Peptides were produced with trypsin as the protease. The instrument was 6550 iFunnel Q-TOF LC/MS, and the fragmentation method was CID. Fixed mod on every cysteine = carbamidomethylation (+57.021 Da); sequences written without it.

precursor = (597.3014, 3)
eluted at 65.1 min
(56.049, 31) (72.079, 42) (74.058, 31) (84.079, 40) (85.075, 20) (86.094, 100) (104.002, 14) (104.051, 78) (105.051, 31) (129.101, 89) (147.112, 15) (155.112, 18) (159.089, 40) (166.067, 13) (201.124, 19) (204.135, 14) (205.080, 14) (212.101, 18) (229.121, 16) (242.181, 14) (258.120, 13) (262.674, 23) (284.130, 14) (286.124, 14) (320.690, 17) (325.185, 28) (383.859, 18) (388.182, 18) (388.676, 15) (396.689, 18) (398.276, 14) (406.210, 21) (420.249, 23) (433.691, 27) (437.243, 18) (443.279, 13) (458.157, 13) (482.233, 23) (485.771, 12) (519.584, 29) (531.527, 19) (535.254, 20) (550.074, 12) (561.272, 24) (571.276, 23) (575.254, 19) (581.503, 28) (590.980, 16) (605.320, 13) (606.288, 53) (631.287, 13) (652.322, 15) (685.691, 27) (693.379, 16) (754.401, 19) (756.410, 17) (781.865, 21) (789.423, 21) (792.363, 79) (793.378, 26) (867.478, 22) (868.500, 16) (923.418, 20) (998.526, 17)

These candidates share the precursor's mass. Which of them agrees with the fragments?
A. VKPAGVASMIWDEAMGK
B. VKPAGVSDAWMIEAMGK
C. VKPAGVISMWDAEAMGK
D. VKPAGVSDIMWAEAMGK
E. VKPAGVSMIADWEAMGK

VKPAGVSDIMWAEAMGK, option D. Matches (b and y ions) = 5 for A, 6 for B, 6 for C, 12 for D and 5 for E.

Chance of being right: 99%
Annotated peaks: [(147.112, "y1+"), (204.135, "y2+"), (406.210, "y4+"), (535.254, "y5+"), (606.288, "y6+"), (792.363, "y7+"), (396.689, "y7++"), (923.418, "y8+"), (781.865, "y15++"), (754.401, "b8+"), (867.478, "b9+"), (998.526, "b10+"), (129.101, "y1-H2O+"), (388.182, "y7-NH3++"), (325.185, "int PAGV"), (72.079, "V immonium"), (86.094, "L/I immonium"), (104.051, "M immonium"), (159.089, "W immonium")]